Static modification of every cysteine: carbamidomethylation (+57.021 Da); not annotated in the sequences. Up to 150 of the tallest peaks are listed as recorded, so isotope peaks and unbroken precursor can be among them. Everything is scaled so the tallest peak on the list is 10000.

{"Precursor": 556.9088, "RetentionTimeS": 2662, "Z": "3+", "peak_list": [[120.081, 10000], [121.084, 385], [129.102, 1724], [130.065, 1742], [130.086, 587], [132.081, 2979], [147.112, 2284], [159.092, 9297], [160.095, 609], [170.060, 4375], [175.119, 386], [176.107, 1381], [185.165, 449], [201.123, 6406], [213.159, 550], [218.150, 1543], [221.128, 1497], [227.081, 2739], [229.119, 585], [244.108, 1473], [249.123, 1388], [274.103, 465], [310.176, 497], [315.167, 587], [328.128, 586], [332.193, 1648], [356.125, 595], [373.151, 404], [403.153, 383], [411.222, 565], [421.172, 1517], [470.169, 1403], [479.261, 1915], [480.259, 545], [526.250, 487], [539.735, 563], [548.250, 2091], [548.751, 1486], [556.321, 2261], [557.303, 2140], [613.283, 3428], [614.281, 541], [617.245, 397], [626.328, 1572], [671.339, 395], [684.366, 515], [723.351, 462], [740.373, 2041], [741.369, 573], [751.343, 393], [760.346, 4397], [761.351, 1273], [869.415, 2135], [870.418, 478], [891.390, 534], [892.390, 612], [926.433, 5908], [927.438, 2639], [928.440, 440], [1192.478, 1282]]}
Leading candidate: DIFTGDEMFSDTYK
Estimated probability: 0.99
Monoisotopic mass: 1667.7025 Da; Bonds covered: 9 of 13; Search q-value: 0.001; Protein: Translationally-controlled tumor protein homolog (NEZAVI_LOCUS6380, A0A9P0ME22); Position in protein: 6-19; Species: Nezara viridula; Measured neutral mass: 1667.705 Da; Order not shown by the fragments: D1-I2, F3-T4, G5-E7
Fragment matches:
immonium F 120.081
a2 201.123
y6 760.346
y5 613.283
y1 147.112
y1-H2O 129.102
int FTGD 421.172
y10 1192.478
y6 isotope 761.351
y1-NH3 130.086
b2 229.119
y3 411.222
y5 isotope 614.281
y7 891.390
y2 310.176
y4 526.250
int TGD 274.103
immonium F isotope 121.084

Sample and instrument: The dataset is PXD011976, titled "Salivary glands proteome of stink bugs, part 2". The sample was prepared from Nezara viridula. Sample conditions: material: salivary glands; sex and stage: mature female; extract: soluble protein extract, trypsin digest. The peptides result from digestion with trypsin. Recorded on Q Exactive Plus.